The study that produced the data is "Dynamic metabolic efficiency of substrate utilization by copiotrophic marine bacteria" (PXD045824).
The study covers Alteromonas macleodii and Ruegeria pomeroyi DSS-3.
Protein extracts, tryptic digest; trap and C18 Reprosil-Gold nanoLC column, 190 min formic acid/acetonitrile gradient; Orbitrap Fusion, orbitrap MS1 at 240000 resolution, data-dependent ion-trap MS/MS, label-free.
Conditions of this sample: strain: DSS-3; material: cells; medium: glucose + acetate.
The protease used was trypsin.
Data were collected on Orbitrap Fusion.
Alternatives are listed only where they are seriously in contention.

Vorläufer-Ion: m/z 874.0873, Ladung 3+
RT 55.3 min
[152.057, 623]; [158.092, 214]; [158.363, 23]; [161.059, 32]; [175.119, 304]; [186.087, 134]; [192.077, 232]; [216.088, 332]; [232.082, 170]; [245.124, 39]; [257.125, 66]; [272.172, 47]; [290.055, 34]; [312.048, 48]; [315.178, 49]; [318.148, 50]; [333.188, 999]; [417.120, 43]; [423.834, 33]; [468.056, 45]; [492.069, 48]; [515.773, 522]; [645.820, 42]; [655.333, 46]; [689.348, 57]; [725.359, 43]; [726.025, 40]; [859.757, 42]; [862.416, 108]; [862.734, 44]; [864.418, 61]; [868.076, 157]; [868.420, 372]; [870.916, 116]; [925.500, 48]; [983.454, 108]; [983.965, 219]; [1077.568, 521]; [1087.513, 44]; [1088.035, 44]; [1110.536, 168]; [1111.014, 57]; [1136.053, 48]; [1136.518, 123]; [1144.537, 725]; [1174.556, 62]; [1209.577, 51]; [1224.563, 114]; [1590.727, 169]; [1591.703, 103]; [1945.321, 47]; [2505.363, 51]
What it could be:
* NAAGAGGRPESLYSGSDRNAGAIDASR (90%)
Elemental formula: C105H170N38O41
Theoretical neutral mass: 2619.2386 Da
Matched intensity: 44%
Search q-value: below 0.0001
Measured neutral mass: 2619.240 Da
Order not fixed by the main ion series: N1-A2, G4-R8, P9-D17, R18-D24, A25-S26
Assignments: 175.119 [y1 +R], 333.188 [y3 +AS], 515.773 [y10^2+], 186.087 [b2 +NA], 257.125 [b3 +A], 655.333 [b8], 1590.727 [b17], 1144.537 [b24^2+], 245.124 [y2-17], 315.178 [y3-18], 1209.577 [y25-17^2+], 158.092 [a2], 868.076 [prec-18^3+]